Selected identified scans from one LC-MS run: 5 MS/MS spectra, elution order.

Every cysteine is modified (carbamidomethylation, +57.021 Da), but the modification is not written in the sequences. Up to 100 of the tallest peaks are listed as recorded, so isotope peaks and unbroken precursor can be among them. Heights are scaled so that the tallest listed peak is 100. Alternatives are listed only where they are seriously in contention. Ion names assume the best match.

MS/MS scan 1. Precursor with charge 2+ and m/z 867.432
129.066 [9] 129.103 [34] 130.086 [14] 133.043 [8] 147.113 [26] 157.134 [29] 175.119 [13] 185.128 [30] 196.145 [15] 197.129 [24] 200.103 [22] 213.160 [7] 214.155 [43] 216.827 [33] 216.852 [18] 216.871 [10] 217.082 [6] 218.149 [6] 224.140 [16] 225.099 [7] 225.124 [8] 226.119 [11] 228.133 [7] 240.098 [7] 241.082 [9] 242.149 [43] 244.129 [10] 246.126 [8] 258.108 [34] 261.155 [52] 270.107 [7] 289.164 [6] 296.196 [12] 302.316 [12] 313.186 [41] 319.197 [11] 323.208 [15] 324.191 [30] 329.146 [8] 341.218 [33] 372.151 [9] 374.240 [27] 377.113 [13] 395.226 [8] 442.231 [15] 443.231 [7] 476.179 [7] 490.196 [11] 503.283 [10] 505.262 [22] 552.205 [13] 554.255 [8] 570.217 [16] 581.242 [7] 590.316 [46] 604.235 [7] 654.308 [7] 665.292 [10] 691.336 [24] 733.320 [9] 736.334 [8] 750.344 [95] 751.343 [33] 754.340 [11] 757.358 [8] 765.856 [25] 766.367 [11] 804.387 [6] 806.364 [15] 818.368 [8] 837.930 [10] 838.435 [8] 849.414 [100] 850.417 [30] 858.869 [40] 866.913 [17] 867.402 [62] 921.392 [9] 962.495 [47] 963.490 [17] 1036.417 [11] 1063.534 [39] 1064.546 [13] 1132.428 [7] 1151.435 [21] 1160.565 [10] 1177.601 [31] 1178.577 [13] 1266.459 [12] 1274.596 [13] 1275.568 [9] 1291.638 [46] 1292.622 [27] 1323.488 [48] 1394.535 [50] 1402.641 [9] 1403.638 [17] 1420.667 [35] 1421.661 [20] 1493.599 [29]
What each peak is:
| m/z | ion |
|---|---|
| 147.113 | y_1 |
| 261.155 | y_2 |
| 374.240 | y_3 |
| 503.283 | y_4 |
| 590.316 | y_5 |
| 750.344 | y_6 |
| 849.414 | y_7 |
| 962.495 | y_8 |
| 1063.534 | y_9 |
| 1177.601 | y_10 |
| 1291.638 | y_11 |
| 1420.667 | y_12 |
| 185.128 | b_2 |
| 313.186 | b_3 |
| 442.231 | b_4 |
| 129.103 | y_1-H2O |
| 130.086 | y_1-NH3 |
| 244.129 | y_2-NH3 |
| 733.320 | y_6-NH3 |
| 1160.565 | y_10-NH3 |
| 1274.596 | y_11-NH3 |
| 1403.638 | y_12-NH3 |
| 765.856 | y_13-H2O²⁺ |
| 766.367 | y_13-NH3²⁺ |
| 754.340 | b_7-NH3 |
| 157.134 | a_2 |
| 200.103 | int(AQ) |
| 213.160 | int(LV) |
| 217.082 | int(SE) |
| 228.133 | int(LN) |
| 240.098 | int(QE-H2O) |
| 258.108 | int(QE) |
| 329.146 | int(AQE) |
| 372.151 | int(QEN) |
| 377.113 | int(CSE) |
| 476.179 | int(VCSE) |
| 490.196 | int(CSEL) |
| 133.043 | imm. C(cam) |
| 443.231 | b_4 isotope |
| 751.343 | y_6 isotope |
| 850.417 | y_7 isotope |
| 963.490 | y_8 isotope |
| 1064.546 | y_9 isotope |
| 1421.661 | y_12 isotope |
Interpretation: LAQENNTLVCSELNK picked at isotope +1
Posterior probability: 99%
Share of listed intensity explained: 53%; From protein: EF-hand domain-containing protein (QR46_0689, A0A132NYX5); Position in protein: 50-64; Observed mass: 1732.849 Da (M+1 peak)

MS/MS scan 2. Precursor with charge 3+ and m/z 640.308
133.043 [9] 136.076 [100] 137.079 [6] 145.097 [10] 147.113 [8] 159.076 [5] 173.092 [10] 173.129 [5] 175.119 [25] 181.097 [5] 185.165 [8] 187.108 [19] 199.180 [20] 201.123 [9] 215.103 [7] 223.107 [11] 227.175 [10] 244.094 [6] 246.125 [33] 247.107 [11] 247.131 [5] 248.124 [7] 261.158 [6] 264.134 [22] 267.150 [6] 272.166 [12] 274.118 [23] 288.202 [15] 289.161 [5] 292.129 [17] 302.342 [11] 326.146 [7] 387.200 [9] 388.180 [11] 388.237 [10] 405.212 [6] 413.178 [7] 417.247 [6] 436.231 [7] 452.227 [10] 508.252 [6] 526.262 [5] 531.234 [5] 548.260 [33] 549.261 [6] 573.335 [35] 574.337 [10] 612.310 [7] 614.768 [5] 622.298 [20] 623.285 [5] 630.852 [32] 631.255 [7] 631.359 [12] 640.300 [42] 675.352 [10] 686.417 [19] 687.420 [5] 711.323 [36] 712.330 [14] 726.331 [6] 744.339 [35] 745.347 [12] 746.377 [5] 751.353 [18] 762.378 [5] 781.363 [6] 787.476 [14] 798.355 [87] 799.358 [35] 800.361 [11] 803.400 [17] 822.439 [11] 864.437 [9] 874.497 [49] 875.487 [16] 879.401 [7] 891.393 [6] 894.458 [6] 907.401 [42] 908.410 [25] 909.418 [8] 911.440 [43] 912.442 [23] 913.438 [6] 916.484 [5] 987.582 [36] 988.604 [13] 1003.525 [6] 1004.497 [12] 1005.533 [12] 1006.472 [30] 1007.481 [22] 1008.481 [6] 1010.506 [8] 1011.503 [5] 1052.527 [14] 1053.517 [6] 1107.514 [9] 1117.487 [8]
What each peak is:
| m/z | ion |
|---|---|
| 175.119 | y_1 |
| 289.161 | y_2 |
| 548.260 | y_4 |
| 711.323 | y_5 |
| 798.355 | y_6 |
| 911.440 | y_7 |
| 1010.506 | y_8 |
| 631.255 | b_5 |
| 744.339 | b_6 |
| 907.401 | b_7 |
| 1006.472 | b_8 |
| 531.234 | y_4-NH3 |
| 726.331 | b_6-H2O |
| 133.043 | imm. C(cam) |
| 136.076 | imm. Y |
| 137.079 | imm. Y isotope |
| 549.261 | y_4 isotope |
| 712.330 | y_5 isotope |
| 745.347 | b_6 isotope |
| 799.358 | y_6 isotope |
| 800.361 | y_6 2nd isotope |
| 908.410 | b_7 isotope |
| 909.418 | b_7 2nd isotope |
| 912.442 | y_7 isotope |
| 913.438 | y_7 2nd isotope |
| 1007.481 | b_8 isotope |
| 1008.481 | b_8 2nd isotope |
| 1011.503 | y_8 isotope |
Interpretation: KEEDELYVISYCVNR picked at isotope +2
Posterior probability: 99%
Share of listed intensity explained: 43%; Observed mass: 1917.902 Da (M+2 peak)

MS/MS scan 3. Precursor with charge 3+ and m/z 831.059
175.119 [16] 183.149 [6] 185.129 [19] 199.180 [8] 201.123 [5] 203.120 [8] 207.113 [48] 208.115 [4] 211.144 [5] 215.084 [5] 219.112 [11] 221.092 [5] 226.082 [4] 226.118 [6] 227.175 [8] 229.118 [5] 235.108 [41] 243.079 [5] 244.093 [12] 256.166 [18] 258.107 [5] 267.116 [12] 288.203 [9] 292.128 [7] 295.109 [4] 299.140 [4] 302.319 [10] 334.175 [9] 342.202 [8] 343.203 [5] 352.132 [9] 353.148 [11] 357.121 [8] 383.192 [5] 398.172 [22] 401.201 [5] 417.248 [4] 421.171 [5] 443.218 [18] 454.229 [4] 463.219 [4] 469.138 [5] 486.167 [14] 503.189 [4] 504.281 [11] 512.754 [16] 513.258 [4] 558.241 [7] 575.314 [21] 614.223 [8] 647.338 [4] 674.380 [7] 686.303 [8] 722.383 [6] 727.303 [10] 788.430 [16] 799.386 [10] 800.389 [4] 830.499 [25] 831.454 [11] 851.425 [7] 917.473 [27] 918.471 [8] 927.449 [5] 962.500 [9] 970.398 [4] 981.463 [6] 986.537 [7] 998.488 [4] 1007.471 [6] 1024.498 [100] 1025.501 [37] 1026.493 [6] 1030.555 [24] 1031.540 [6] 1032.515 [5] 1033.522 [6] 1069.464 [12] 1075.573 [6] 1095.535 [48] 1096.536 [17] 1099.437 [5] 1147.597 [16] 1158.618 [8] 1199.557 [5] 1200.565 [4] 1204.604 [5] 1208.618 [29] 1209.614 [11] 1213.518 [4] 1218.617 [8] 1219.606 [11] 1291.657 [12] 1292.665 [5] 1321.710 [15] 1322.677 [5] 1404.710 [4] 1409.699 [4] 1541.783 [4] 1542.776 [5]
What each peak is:
| m/z | ion |
|---|---|
| 175.119 | y_1 |
| 443.218 | y_3 |
| 558.241 | y_4 |
| 686.303 | y_5 |
| 799.386 | y_6 |
| 927.449 | y_7 |
| 1024.498 | y_8 |
| 512.754 | y_8²⁺ |
| 1095.535 | y_9 |
| 1208.618 | y_10 |
| 1321.710 | y_11 |
| 1541.783 | y_13 |
| 235.108 | b_2 |
| 398.172 | b_3 |
| 1007.471 | y_8-NH3 |
| 207.113 | a_2 |
| 185.129 | int(LA) |
| 199.180 | int(LL-CO) |
| 221.092 | int(GY) |
| 226.118 | int(PQ) |
| 227.175 | int(LL) |
| 244.093 | int(QD) |
| 258.107 | int(AEG) |
| 267.116 | int(YM-CO) |
| 292.128 | int(GYA) |
| 295.109 | int(YM) |
| 334.175 | int(GYL) |
| 352.132 | int(YMG) |
| 421.171 | int(GYAE) |
| 463.219 | int(EGYL) |
| 208.115 | a_2 isotope |
| 513.258 | y_8²⁺ isotope |
| 800.389 | y_6 isotope |
| 1025.501 | y_8 isotope |
| 1096.536 | y_9 isotope |
| 1209.614 | y_10 isotope |
| 1542.776 | y_13 isotope |
Interpretation: AYYMGYAEGYLLAPQIQDHMR picked at isotope +1
Posterior probability: 99%
Share of listed intensity explained: 53%; Observed mass: 2490.155 Da (M+1 peak)

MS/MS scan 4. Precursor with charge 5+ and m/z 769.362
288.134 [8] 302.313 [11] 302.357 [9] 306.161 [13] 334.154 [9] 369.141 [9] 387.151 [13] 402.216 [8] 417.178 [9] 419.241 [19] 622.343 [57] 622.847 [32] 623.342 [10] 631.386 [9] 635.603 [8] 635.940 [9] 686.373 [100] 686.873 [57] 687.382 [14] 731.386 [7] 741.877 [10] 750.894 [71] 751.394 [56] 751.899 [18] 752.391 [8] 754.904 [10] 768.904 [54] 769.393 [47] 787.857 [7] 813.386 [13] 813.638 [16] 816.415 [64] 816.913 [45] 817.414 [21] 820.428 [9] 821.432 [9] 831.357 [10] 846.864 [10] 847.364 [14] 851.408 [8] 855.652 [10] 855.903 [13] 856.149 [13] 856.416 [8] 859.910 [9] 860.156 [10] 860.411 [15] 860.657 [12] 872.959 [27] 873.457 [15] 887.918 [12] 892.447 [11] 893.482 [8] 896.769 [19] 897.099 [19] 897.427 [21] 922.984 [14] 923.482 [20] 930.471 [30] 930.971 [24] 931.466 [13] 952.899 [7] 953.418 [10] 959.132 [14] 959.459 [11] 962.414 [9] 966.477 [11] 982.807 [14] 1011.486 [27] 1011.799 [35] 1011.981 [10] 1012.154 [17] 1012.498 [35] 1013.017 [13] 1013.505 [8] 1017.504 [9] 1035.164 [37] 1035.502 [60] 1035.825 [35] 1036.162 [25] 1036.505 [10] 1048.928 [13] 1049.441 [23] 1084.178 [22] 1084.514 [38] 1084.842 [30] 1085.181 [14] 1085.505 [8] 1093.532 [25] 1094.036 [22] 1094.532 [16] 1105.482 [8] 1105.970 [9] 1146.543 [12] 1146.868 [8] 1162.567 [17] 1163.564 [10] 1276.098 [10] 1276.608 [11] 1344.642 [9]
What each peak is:
| m/z | ion |
|---|---|
| 419.241 | y_3 |
| 631.386 | y_5 |
| 622.343 | y_10²⁺ |
| 686.373 | y_12²⁺ |
| 750.894 | y_13²⁺ |
| 816.415 | y_14²⁺ |
| 872.959 | y_15²⁺ |
| 930.471 | y_16²⁺ |
| 1093.532 | y_18²⁺ |
| 1344.642 | y_22²⁺ |
| 896.769 | y_22³⁺ |
| 1011.486 | y_25³⁺ |
| 1035.164 | y_26³⁺ |
| 1084.178 | y_27³⁺ |
| 1048.928 | b_17²⁺ |
| 1105.482 | b_18²⁺ |
| 402.216 | y_3-NH3 |
| 387.151 | b_4-H2O |
| 306.161 | int(WF-CO) |
| 334.154 | int(WF) |
| 417.178 | int(TEW) |
| 622.847 | y_10²⁺ isotope |
| 686.873 | y_12²⁺ isotope |
| 751.394 | y_13²⁺ isotope |
| 751.899 | y_13²⁺ 2nd isotope |
| 816.913 | y_14²⁺ isotope |
| 817.414 | y_14²⁺ 2nd isotope |
| 873.457 | y_15²⁺ isotope |
| 897.099 | y_22³⁺ isotope |
| 897.427 | y_22³⁺ 2nd isotope |
| 930.971 | y_16²⁺ isotope |
| 931.466 | y_16²⁺ 2nd isotope |
| 1035.502 | y_26³⁺ isotope |
| 1084.514 | y_27³⁺ isotope |
| 1084.842 | y_27³⁺ 2nd isotope |
| 1085.181 | y_27³⁺ 3rd isotope |
| 1094.036 | y_18²⁺ isotope |
| 1094.532 | y_18²⁺ 2nd isotope |
Interpretation: SSTEWFASAWHDIHYYDIMEGAPTREEVIPFR picked at isotope +2
Posterior probability: 99%
Share of listed intensity explained: 56%; Observed mass: 3841.774 Da (M+2 peak)

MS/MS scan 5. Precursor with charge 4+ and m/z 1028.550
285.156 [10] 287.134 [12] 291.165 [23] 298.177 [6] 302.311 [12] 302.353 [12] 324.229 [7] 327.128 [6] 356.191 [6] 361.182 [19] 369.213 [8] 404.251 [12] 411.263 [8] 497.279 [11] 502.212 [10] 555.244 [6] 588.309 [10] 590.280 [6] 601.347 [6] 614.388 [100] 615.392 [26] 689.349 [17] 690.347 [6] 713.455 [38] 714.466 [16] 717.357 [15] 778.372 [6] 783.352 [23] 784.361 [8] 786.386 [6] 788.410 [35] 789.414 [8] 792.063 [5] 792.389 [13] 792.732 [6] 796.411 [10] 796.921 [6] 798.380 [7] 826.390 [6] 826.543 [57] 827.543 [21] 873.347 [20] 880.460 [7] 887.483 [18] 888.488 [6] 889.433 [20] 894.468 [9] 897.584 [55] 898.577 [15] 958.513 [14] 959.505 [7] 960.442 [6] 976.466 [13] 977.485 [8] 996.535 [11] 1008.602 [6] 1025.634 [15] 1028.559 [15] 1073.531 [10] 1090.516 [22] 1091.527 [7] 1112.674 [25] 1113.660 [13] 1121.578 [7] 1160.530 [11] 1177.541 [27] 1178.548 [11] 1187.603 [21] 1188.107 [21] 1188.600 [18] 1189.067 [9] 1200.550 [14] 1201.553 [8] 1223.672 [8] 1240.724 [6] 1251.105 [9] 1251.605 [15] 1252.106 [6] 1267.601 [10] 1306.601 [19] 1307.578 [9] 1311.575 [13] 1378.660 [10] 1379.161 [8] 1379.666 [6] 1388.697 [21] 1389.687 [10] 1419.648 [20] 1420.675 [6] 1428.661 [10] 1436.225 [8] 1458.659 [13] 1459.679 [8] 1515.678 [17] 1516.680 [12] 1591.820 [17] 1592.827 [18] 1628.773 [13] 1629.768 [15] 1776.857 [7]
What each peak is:
| m/z | ion |
|---|---|
| 291.165 | y_3 |
| 404.251 | y_4 |
| 614.388 | y_6 |
| 713.455 | y_7 |
| 826.543 | y_8 |
| 897.584 | y_9 |
| 1025.634 | y_10 |
| 1112.674 | y_11 |
| 1240.724 | y_12 |
| 873.347 | b_7 |
| 1311.575 | b_11 |
| 1458.659 | b_12 |
| 1515.678 | b_13 |
| 1628.773 | b_14 |
| 1251.105 | b_21²⁺ |
| 1378.660 | b_24²⁺ |
| 1008.602 | y_10-NH3 |
| 287.134 | int(SQA) |
| 298.177 | int(IPS) |
| 324.229 | int(PII) |
| 369.213 | int(IPSA) |
| 411.263 | int(PIIS) |
| 615.392 | y_6 isotope |
| 827.543 | y_8 isotope |
| 1251.605 | b_21²⁺ isotope |
| 1252.106 | b_21²⁺ 2nd isotope |
| 1379.161 | b_24²⁺ isotope |
| 1379.666 | b_24²⁺ 2nd isotope |
| 1516.680 | b_13 isotope |
| 1629.768 | b_14 isotope |
Interpretation: FDDMNLHPDLLFGIFTYGYKIPSAIQSQAIVPIISGK picked at isotope +2
Posterior probability: 90%
Share of listed intensity explained: 41%; Observed mass: 4110.171 Da (M+2 peak)

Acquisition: The sample material stems from Giardia duodenalis assemblage B. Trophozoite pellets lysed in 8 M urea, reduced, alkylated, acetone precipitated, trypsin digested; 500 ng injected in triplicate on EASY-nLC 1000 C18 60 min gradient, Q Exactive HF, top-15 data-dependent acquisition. Conditions of this sample: strain: WBC6; material: trophozoites; genotype: wild type (untransfected); medium: modified TYI-S-33. Protein cleavage by trypsin. Instrument = Q Exactive HF; fragmentation = HCD.